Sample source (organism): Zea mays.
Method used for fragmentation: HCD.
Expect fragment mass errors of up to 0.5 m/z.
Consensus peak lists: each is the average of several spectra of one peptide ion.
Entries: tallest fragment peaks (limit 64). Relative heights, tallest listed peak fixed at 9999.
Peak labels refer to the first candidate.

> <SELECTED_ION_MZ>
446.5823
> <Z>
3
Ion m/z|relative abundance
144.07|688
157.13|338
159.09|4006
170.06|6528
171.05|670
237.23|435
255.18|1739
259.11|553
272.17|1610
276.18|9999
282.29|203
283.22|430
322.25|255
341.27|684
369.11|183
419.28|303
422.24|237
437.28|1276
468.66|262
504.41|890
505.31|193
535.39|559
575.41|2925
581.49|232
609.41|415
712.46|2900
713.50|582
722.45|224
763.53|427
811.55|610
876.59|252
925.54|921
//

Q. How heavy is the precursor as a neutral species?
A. Multiplying (m/z − 1.00728) by 3 gives a neutral mass of 1336.725 Da.

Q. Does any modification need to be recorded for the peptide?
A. No, there is none to report.

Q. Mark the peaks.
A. 276.18 is y(2) | 504.41 is y(4) | 575.41 is y(5) | 712.46 is y(6) | 811.55 is y(7) | 925.54 is y(8) | 763.53 is b(6) | 157.13 is y(1)-18 | 282.29 is b(2)-18 | 609.41 is b(5)-17 | 272.17 is a(2) | 159.09 is immonium W | 505.31 is y(4) isotope | 713.50 is y(6) isotope

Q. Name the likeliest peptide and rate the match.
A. WLLNVHAIDTR
Certainty: very high, 99%

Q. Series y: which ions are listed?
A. y2, y4, y5, y6, y7 and y8.

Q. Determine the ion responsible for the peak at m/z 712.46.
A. m/z 712.46 is y(6): the last 6 residues (HAIDTR), charge 1+.

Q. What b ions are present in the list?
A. b6.

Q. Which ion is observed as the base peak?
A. m/z 276.18, ion y(2), the last 2 residues (TR), charge 1+.